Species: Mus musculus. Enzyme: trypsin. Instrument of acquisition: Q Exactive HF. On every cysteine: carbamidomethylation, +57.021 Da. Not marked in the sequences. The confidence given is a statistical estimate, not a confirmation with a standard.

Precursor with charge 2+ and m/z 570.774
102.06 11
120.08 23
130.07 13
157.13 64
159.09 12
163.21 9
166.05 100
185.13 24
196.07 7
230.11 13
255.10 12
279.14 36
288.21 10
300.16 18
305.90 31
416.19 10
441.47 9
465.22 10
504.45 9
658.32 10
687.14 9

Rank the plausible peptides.
1. ALDFTQWLM[Oxidation], 0.99

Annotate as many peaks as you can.
m/z 102.06: y1-CH4SO
m/z 120.08: Imm-F
m/z 157.13: a2
m/z 159.09: Imm-W
m/z 166.05: y1
m/z 185.13: b2
m/z 230.11: int TQ
m/z 279.14: y2
m/z 300.16: b3
m/z 416.19: int TQW
m/z 465.22: y3
m/z 658.32: b6-H2O